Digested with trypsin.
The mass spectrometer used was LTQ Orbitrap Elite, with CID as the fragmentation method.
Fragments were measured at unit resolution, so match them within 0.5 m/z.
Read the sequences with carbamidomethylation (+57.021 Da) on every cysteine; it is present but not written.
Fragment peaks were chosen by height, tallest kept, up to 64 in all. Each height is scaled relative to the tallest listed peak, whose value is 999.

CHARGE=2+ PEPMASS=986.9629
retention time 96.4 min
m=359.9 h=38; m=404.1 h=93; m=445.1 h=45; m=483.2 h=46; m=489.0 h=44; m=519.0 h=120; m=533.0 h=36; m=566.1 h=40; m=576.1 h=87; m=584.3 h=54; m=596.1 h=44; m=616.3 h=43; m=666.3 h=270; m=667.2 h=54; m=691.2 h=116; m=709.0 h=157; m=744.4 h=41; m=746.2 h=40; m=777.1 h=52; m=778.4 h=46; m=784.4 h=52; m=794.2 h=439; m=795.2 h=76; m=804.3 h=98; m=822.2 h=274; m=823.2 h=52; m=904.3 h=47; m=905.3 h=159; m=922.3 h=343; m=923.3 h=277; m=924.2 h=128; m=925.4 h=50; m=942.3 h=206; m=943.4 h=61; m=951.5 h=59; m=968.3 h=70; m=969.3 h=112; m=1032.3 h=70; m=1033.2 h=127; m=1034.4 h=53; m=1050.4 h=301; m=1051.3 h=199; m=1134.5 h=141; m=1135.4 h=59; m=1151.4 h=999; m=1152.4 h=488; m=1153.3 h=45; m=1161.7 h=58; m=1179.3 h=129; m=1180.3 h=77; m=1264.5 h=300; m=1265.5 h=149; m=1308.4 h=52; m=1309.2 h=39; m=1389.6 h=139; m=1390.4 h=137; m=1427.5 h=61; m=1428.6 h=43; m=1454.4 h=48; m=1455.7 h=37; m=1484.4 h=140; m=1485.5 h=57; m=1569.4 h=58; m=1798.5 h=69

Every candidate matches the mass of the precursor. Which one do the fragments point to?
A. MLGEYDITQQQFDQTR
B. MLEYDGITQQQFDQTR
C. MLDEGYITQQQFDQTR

MLDEGYITQQQFDQTR (C). How many b and y ions does each candidate match? 17 for A, 17 for B and 20 for C.

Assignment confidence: 0.99
Fragment matches: 359.9 b3+; 404.1 y3+; 489.0 b4+; 519.0 y4+; 576.1 y9++; 666.3 y5+; 667.2 y5+ iso1; 691.2 b6-H2O+; 709.0 b6+; 794.2 y6+; 795.2 y6+ iso1; 822.2 b7+; 823.2 b7+ iso1; 904.3 y7-H2O+; 905.3 b8-H2O+ or y7-NH3+; 922.3 y7+; 1032.3 y8-H2O+; 1033.2 b9-H2O+ or y8-NH3+; 1050.4 y8+; 1151.4 y9+; 1152.4 y9+ iso1; 1179.3 b10+; 1180.3 b10+ iso1; 1264.5 y10+; 1265.5 y10+ iso1; 1427.5 y11+; 1428.6 y11+ iso1; 1454.4 b12+; 1484.4 y12+; 1485.5 y12+ iso1; 1569.4 b13+; 1798.5 b15+